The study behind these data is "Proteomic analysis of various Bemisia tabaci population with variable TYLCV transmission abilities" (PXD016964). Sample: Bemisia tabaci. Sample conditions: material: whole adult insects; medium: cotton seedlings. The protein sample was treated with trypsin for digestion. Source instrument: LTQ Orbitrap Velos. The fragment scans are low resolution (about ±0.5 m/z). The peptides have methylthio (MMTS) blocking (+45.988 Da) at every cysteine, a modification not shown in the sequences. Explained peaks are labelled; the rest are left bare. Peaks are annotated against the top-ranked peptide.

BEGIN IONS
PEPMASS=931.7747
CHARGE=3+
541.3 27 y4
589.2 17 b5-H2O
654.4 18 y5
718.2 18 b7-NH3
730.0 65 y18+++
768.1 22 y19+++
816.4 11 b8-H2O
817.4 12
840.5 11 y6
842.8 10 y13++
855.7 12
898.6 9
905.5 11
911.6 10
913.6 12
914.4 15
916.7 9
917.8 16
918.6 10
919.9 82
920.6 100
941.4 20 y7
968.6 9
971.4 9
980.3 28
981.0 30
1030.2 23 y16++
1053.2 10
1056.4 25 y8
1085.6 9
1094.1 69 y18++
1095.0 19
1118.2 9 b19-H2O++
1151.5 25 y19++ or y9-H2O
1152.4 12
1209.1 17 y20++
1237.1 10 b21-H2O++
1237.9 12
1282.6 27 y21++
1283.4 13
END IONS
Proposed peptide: QTFDDGAVFQKEEEIDTWLTHQR
Reliability: 0.99
Mods: none | Intensity explained: 48% | Backbone bonds with an ion: 11 of 22 | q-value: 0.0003